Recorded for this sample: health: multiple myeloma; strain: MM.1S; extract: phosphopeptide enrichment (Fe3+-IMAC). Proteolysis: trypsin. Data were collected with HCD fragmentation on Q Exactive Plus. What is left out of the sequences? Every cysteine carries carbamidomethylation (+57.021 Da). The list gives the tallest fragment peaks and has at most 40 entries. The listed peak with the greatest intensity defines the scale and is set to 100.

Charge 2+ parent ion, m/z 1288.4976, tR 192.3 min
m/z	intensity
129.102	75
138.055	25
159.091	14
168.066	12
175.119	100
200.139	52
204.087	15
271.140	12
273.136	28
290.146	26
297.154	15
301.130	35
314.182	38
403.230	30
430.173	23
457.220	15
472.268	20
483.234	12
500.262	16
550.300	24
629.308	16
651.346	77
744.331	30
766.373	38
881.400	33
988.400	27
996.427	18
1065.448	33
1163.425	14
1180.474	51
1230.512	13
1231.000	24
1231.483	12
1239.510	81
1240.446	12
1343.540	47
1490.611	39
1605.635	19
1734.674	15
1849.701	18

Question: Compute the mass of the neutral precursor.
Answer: First m/z − 1.00728, then × 2: 2574.981 Da.

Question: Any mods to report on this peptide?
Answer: Yes (phosphorylation on S12).

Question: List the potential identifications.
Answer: AKNWEDEDFYDS[Phospho]DDDTFLDR 0.99

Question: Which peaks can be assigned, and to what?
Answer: 159.091 [immonium W] | 175.119 [y1] | 200.139 [b2] | 273.136 [int NW-CO] | 290.146 [y2] | 297.154 [b3-NH3] | 301.130 [int NW] | 314.182 [b3] | 403.230 [y3] | 430.173 [int NWE] | 472.268 [a4] | 483.234 [b4-NH3] | 500.262 [b4] | 550.300 [y4] | 629.308 [b5] | 651.346 [y5] | 744.331 [b6] | 766.373 [y6] | 881.400 [y7] | 988.400 [b8] | 996.427 [y8] | 1065.448 [y9-H3PO4] | 1163.425 [y9] | 1180.474 [y10-H3PO4] | 1239.510 [precursor-H3PO4²⁺] | 1343.540 [y11-H3PO4] | 1490.611 [y12-H3PO4] | 1605.635 [y13-H3PO4] | 1734.674 [y14-H3PO4] | 1849.701 [y15-H3PO4]